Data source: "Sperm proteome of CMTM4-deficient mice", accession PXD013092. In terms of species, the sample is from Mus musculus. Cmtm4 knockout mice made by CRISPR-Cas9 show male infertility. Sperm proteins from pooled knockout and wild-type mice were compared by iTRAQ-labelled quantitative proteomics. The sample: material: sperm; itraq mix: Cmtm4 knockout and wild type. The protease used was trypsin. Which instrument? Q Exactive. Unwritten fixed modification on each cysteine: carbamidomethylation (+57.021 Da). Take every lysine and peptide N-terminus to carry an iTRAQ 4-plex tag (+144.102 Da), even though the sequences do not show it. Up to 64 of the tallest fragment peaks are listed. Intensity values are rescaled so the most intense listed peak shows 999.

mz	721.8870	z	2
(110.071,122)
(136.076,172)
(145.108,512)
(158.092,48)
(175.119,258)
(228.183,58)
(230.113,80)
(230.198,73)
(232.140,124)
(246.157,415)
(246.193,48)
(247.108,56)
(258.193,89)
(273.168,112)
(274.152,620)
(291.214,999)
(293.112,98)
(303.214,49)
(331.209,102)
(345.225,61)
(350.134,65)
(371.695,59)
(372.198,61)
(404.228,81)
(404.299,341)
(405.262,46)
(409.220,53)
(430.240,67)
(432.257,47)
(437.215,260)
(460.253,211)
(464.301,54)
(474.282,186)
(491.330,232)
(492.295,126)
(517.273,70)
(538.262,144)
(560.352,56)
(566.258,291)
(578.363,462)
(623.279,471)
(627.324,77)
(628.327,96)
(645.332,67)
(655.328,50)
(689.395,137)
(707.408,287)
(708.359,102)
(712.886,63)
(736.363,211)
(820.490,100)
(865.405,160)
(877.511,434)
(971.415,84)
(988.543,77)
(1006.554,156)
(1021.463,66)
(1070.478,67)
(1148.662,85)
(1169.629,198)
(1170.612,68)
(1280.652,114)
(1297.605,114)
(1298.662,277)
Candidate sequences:
1. EYEGLESSLK (0.99)
Modifications: only the fixed ones
Molecular formula: C58[13C]6H103N13[15N]2O22
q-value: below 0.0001
Measured neutral mass: 1441.759 Da
Residues whose order the peaks leave open: none
Peak identities: 291.214: y1 | 274.152: b1 | 145.108: cleaved tag | 623.279: b4 | 578.363: y4 | 877.511: y7 | 246.157: a1 | 404.299: y2 | 566.258: b3 | 707.408: y5 | 437.215: b2 | 491.330: y3 | 736.363: b5 | 136.076: Y immonium | 865.405: b6 | 1006.554: y8 | 538.262: a3 | 689.395: y5-H2O | 820.490: y6 | 293.112: YE internal | 988.543: y8-H2O | 1021.463: b8-H2O | 350.134: YEG internal | 712.886: p-H2O^2 | 560.352: y4-H2O | 409.220: a2